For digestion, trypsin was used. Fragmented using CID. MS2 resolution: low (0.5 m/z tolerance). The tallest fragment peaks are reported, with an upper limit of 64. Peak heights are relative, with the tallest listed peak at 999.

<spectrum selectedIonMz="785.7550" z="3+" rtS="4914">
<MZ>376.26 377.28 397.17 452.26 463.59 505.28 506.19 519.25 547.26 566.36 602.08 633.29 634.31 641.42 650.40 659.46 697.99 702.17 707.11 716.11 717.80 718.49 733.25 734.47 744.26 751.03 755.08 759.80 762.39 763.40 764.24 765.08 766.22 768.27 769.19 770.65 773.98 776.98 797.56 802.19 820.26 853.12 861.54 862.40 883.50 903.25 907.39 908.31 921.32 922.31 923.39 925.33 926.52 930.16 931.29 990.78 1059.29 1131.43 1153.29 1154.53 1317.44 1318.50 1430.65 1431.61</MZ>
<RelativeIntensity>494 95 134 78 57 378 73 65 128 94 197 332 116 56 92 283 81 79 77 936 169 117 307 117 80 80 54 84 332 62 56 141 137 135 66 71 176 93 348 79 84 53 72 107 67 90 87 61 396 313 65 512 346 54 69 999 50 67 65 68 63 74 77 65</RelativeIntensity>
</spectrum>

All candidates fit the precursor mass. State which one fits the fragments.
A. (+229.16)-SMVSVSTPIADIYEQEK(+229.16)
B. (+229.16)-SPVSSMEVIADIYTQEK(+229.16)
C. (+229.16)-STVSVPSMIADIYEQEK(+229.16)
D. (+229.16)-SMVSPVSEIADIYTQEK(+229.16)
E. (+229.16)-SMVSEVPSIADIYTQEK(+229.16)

Choose A, (+229.16)-SMVSVSTPIADIYEQEK(+229.16).

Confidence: 99%
Peak assignments:
y1 376.26
y2 505.28
y3 633.29
y4 762.39
y5 925.33
y10^2 717.80
y11^2 768.27
y13^2 861.54
b3 547.26
b5 733.25
b6 820.26
b7 921.32
b9^2 566.36
b10^2 602.08
b11^2 659.46
b12 1430.65
b12^2 716.11
b13^2 797.56
b14^2 862.40
b16^2 990.78
y4-18 744.26
y5-18 907.39
b11-18^2 650.40
a3 519.25
y1 13C 377.28
y2 13C 506.19
y4 13C 763.40
y5-18 13C 908.31
y5 13C 926.52
b12 13C 1431.61